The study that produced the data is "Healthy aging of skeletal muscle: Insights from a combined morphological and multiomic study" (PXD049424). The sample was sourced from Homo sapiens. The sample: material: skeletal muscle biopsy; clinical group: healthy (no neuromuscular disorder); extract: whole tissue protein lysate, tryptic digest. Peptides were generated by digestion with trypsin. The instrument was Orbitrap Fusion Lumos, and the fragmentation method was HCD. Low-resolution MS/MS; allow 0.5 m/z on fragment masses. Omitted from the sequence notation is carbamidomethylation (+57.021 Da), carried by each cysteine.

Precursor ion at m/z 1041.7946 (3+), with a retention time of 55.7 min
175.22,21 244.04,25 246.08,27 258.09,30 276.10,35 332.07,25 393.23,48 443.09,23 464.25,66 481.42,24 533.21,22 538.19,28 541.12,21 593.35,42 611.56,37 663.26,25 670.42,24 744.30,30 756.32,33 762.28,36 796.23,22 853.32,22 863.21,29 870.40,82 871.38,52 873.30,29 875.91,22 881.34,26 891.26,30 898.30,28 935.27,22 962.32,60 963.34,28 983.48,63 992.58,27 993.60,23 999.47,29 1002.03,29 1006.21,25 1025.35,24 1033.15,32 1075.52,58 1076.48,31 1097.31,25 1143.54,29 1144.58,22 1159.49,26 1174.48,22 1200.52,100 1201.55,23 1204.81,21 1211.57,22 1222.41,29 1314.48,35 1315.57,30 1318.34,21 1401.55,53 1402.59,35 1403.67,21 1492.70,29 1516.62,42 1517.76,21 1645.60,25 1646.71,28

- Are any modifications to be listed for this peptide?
  Yes, this peptide has oxidation on M1 and oxidation on M10.

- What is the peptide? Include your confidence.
  M(+15.99)KEEEVEALM(+15.99)AGQEDSNGCINYEAFVK [firm, 99%]

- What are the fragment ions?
  246.08 -> y2, 258.09 -> b2-18, 276.10 -> b2, 332.07 -> b5^2+, 393.23 -> y3, 464.25 -> y4, 538.19 -> b9^2+, 593.35 -> y5, 663.26 -> b5, 744.30 -> b6-18, 756.32 -> y6, 762.28 -> b6, 870.40 -> y7, 871.38 -> y7 isotope, 873.30 -> b7-18, 891.26 -> b7, 962.32 -> b8 or b17^2+, 983.48 -> y8, 1025.35 -> y18^2+, 1075.52 -> b9, 1076.48 -> b9 isotope, 1143.54 -> y9, 1144.58 -> y9 isotope, 1200.52 -> y10, 1201.55 -> y10 isotope, 1222.41 -> b10, 1314.48 -> y11, 1315.57 -> y11 isotope, 1401.55 -> y12, 1402.59 -> y12 isotope, 1516.62 -> y13, 1517.76 -> y13 isotope, 1645.60 -> y14, 1646.71 -> y14 isotope

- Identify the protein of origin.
  Myosin light chain 1/3, skeletal muscle isoform (MYL1, P05976), residues 163 to 189.

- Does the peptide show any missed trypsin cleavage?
  Missed after K2; count 1.

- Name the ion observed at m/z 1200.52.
  That peak, m/z 1200.52, is y10: the last 10 residues (GCINYEAFVK), charge 1+.

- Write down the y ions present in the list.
  y2, y3, y4, y5, y6, y7, y8, y9, y10, y11, y12, y13, y14 and y18.